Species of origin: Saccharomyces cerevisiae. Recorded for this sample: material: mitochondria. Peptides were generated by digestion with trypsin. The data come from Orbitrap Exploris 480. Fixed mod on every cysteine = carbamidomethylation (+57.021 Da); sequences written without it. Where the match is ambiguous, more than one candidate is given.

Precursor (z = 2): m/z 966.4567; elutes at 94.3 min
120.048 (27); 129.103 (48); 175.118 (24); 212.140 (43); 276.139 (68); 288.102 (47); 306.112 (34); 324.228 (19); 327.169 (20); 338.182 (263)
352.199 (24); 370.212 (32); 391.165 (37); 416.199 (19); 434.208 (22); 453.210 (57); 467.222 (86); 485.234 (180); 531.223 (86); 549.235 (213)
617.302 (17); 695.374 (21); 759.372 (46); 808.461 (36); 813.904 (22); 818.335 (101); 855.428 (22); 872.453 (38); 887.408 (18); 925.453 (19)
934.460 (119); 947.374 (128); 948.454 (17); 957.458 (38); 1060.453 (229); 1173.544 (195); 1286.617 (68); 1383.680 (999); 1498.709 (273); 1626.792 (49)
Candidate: GTM(ox)KDPIIIESYDDYR, 99%
Modifications: oxidation on M3
Chemical formula: C84H130N20O30S
Calculated mass: 1930.8982 Da
Precursor error: +0.3 ppm
Intensity explained: 91%
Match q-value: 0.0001
From protein: Cytochrome c oxidase subunit 4, mitochondrial (COX4, P04037)
Position in protein: 92-107
Protein's organism: Saccharomyces cerevisiae
Order not fixed by the main ion series: G1-M3, S11-D13
Assigned peaks:
120.048 (27) "unknown"; 129.103 (48) "unknown"; 175.118 (24) "y(1)"; 212.140 (43) "unknown"; 276.139 (68) "int. M(ox)K"; 288.102 (47) "b(3)-H2O"; 306.112 (34) "b(3)"; 324.228 (19) "int. PII"; 327.169 (20) "unknown"; 338.182 (263) "y(2)"
352.199 (24) "unknown"; 370.212 (32) "unknown"; 391.165 (37) "int. M(ox)KD"; 416.199 (19) "b(4)-H2O"; 434.208 (22) "b(4)"; 453.210 (57) "y(3)"; 467.222 (86) "unknown"; 485.234 (180) "b(5)-CH4SO"; 531.223 (86) "b(5)-H2O"; 549.235 (213) "b(5)"
617.302 (17) "unknown"; 695.374 (21) "b(7)-CH4SO"; 759.372 (46) "b(7)"; 808.461 (36) "b(8)-CH4SO"; 813.904 (22) "y(13)++"; 818.335 (101) "y(6)"; 855.428 (22) "b(8)-NH3"; 872.453 (38) "b(8)"; 887.408 (18) "unknown"; 925.453 (19) "unknown"
934.460 (119) "p-CH4SO++"; 947.374 (128) "y(7)"; 948.454 (17) "unknown"; 957.458 (38) "p-H2O++"; 1060.453 (229) "y(8)"; 1173.544 (195) "y(9)"; 1286.617 (68) "y(10)"; 1383.680 (999) "y(11)"; 1498.709 (273) "y(12)"; 1626.792 (49) "y(13)"